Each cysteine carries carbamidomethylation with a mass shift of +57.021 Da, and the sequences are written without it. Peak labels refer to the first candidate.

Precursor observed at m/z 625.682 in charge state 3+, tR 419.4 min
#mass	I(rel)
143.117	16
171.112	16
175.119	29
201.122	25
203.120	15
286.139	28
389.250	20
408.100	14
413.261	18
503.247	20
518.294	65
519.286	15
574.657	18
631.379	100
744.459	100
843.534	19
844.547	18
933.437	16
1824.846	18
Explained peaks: 175.12 y1, 389.25 y3, 518.29 y4, 631.38 y5, 744.46 y6, 843.53 y7, 171.11 b2, 286.14 b3, 413.26 y7-H2O^2+, 143.12 a2, 503.25 internal-PYLE
Best match: VADLPYLEMVILETLR
Confidence: 0.99
Monoisotopic mass: 1874.0223 Da; Observed mass: 1874.024 Da

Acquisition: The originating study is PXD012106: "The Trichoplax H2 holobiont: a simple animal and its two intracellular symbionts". The sample was prepared from Trichoplax sp. H2. Cleavage enzyme: trypsin. Fragment spectra were generated by HCD and measured on Q Exactive.